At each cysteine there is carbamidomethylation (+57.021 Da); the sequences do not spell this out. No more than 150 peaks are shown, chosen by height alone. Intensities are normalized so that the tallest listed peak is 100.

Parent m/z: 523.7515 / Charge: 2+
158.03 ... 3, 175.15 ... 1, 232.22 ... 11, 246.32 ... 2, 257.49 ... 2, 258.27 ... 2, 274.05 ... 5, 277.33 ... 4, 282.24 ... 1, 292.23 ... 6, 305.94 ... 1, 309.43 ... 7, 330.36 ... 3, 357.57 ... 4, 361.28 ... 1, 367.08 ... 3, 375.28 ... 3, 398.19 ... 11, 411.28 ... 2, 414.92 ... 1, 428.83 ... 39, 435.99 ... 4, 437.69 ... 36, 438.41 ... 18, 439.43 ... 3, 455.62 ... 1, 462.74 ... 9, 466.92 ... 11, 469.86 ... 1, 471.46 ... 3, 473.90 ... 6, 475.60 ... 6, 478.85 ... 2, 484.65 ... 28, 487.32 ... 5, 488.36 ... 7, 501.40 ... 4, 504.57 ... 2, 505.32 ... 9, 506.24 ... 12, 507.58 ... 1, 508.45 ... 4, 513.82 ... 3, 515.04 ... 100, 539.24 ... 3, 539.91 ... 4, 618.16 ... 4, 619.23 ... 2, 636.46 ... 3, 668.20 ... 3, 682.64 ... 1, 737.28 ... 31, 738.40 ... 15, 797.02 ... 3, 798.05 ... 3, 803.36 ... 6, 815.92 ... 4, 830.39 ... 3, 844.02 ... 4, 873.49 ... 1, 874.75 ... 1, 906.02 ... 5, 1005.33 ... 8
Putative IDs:
- ATHTQFEGR - 0.90
Elemental formula: C44H67N15O15
Theoretical neutral mass: 1045.4941 Da
Intensity explained: 55%
Bonds covered: 8 of 8
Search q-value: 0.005
Species: Serendipita vermifera
Observed mass: 1045.488 Da
Order taken from the database: none
Explained peaks: 175.15 y1, 232.22 y2, 361.28 y3, 508.45 y4, 636.46 y5, 737.28 y6, 437.69 y7++, 488.36 y8++, 411.28 b4, 539.24 b5, 158.03 y1-NH3, 618.16 y5-H2O, 428.83 y7-H2O++, 292.23 b3-H2O, 668.20 b6-H2O, 515.04 precursor-H2O++, 738.40 y6 13C

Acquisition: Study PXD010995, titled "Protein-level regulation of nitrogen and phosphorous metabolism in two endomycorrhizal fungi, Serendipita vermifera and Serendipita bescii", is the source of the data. The sample is from Serendipita vermifera MAFF 305830. Sample conditions: method: 2D LC-MS/MS, LTQ Orbitrap. Protease used: trypsin. Fragment tolerance: 0.5 m/z.